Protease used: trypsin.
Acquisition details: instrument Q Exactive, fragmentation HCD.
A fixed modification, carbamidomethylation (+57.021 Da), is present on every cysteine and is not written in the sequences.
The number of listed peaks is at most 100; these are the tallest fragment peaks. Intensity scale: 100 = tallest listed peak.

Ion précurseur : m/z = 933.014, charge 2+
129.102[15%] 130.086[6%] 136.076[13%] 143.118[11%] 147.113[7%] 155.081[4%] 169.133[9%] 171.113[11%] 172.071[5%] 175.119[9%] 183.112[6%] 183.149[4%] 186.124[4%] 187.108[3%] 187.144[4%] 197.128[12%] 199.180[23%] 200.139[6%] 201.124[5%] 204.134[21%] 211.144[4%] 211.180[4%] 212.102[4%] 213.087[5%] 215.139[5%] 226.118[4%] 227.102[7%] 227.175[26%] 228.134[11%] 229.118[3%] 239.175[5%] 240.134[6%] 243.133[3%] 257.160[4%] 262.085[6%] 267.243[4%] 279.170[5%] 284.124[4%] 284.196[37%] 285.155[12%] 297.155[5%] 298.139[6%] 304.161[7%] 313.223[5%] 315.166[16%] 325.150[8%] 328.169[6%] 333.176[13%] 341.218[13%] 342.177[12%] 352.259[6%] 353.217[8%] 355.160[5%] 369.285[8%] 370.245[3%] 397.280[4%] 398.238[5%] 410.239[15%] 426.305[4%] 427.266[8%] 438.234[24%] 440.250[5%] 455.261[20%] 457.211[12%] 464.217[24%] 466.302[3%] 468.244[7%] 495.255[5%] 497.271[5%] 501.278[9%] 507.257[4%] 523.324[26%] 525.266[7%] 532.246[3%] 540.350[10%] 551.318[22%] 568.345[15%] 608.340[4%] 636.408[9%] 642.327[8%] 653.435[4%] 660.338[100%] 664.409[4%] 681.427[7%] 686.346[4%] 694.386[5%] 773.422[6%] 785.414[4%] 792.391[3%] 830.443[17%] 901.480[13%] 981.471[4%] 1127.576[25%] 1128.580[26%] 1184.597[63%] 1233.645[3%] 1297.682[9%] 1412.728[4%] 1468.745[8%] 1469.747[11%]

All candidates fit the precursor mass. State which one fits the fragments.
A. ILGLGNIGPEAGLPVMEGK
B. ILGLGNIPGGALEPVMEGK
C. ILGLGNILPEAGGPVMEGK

ILGLGNIGPEAGLPVMEGK, choice A. Per candidate, the matched b and y ions number 17 for A, 13 for B and 13 for C.

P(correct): 0.99
Fragment assignments:
129.102 y(1)-18
130.086 y(1)-17
143.118 LG-28 internal
147.113 y(1)
155.081 GP internal
169.133 PV-28 internal
171.113 LG internal
172.071 GN internal
183.149 LP-28 internal
186.124 y(2)-18
187.108 y(2)-17
197.128 PV internal
199.180 a(2)
200.139 NI-28 internal
204.134 y(2)
211.144 LP internal
227.102 PE internal
227.175 b(2)
228.134 NI internal
284.124 GPE internal
284.196 b(3)
285.155 LGN internal
298.139 PEA internal
315.166 y(3)-18
328.169 PVM internal
333.176 y(3)
341.218 LGLG internal
342.177 GLGN internal
355.160 GPEA internal
369.285 a(4)
397.280 b(4)
398.238 LGNI internal
457.211 PVME internal
464.217 y(4)
468.244 PEAGL internal
507.257 y(10)-17^2+
540.350 a(6)
551.318 b(6)-17
568.345 b(6)
642.327 y(6)-18
653.435 a(7)
660.338 y(6)
681.427 b(7)
773.422 y(7)
830.443 y(8)
901.480 y(9)
1127.576 y(11)
1128.580 y(11) 13C
1184.597 y(12)
1297.682 y(13)
1468.745 y(15)
1469.747 y(15) 13C